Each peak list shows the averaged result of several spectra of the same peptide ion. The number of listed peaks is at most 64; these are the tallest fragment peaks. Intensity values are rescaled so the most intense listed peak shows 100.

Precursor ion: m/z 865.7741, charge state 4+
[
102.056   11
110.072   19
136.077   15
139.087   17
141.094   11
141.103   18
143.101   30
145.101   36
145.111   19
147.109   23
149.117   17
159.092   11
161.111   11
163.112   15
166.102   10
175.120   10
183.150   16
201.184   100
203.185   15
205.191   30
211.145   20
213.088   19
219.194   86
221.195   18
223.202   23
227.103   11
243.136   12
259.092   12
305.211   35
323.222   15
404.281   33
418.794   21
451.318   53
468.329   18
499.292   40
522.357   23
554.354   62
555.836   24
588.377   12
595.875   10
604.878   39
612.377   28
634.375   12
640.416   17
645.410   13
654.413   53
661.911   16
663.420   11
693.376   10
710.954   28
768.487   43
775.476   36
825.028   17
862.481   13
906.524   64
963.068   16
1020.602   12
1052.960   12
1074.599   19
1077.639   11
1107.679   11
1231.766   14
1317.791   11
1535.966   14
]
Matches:
  (itraq8)-VK(itraq8)VGDTVIEFDLPLLEEK(itraq8)AK(itraq8) - near certain, 99%
Mods: an iTRAQ 8-plex tag on the N-terminus, an iTRAQ 8-plex tag on K2, an iTRAQ 8-plex tag on K18 and an iTRAQ 8-plex tag on K20 | Chemical formula: C131[13C]28H267N35[15N]4O44 | Intensity explained: 41% | Cleavages seen: 13 of 19 | Protein match: PTS system glucose-specific EIIA component (crr, P69783) | Protein positions: 114-133 | Order not fixed by the main ion series: G4-D5, F10-D11, P13-L14, L15-K18
Matched peaks: 451.318 is y1 +K(itraq8), 522.357 is y2 +A, 663.420 is y6 2+, 1535.966 is y8 +PL, 768.487 is y8 2+, 825.028 is y9 2+ +L, 1020.602 is y12 2+ +EFD, 404.281 is b1 +(itraq8)-V, 418.794 is b2 2+ +K(itraq8), 468.329 is b3 2+ +V, 554.354 is b5 2+ +GD, 604.878 is b6 2+ +T, 654.413 is b7 2+ +V, 710.954 is b8 2+ +I, 775.476 is b9 2+ +E, 906.524 is b11 2+ +FD, 963.068 is b12 2+ +L, 595.875 is b6-H2O 2+, 645.410 is b7-H2O 2+, 102.056 is Imm-E, 305.211 is intact tag

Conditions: The sample was taken from Escherichia coli. MS/MS fragmentation: HCD.